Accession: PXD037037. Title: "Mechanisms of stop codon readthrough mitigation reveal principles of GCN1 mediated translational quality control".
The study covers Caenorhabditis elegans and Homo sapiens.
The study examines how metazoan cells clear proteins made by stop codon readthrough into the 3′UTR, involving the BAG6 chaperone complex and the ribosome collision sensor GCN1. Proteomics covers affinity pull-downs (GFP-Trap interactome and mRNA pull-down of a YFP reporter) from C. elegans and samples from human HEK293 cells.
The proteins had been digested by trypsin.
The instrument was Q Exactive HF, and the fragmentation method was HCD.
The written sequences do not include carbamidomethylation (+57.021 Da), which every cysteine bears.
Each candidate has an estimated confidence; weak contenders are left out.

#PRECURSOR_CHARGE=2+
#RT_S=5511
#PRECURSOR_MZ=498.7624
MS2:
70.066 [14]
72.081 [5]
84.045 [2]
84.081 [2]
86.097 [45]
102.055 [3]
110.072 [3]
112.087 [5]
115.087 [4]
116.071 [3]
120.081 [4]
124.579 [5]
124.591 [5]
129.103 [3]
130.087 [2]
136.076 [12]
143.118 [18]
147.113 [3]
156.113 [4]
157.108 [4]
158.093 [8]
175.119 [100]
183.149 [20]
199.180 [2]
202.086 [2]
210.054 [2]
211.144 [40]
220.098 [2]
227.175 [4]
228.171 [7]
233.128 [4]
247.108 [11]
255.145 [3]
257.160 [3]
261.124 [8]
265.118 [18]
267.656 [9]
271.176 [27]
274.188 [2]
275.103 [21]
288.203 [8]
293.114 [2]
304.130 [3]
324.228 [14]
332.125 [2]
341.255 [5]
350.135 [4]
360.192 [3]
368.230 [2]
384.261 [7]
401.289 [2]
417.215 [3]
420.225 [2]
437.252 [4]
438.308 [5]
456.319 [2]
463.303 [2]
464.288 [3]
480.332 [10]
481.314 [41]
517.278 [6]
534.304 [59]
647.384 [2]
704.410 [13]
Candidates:
  EYGIPYVR [0.99]
Molecular formula: C47H69N11O13 | Calculated monoisotopic mass: 995.5076 Da | Explained intensity: 65% | Bond coverage: 6 of 7 | Precursor neutral mass: 995.510 Da | Order not shown by the fragments: E1-Y2
Fragment matches: 175.119: y1 | 534.304: y4 | 86.097: L/I immonium | 211.144: internal IP | 275.103: b2-H2O | 183.149: internal IP-CO | 265.118: a2 | 70.066: P immonium | 704.410: y6 | 136.076: Y immonium | 267.656: y4^2 | 158.093: y1-NH3 | 261.124: internal PY | 517.278: y4-NH3 | 112.087: R-NH3 immonium | 72.081: V immonium | 233.128: internal PY-CO | 437.252: y3 | 157.108: y1-H2O | 350.135: b3 | 102.055: a1 | 257.160: y2-NH3 | 360.192: internal PYV | 84.045: E-H2O immonium | 332.125: b3-H2O | 293.114: b2 | 274.188: y2 | 420.225: y3-NH3 | 647.384: y5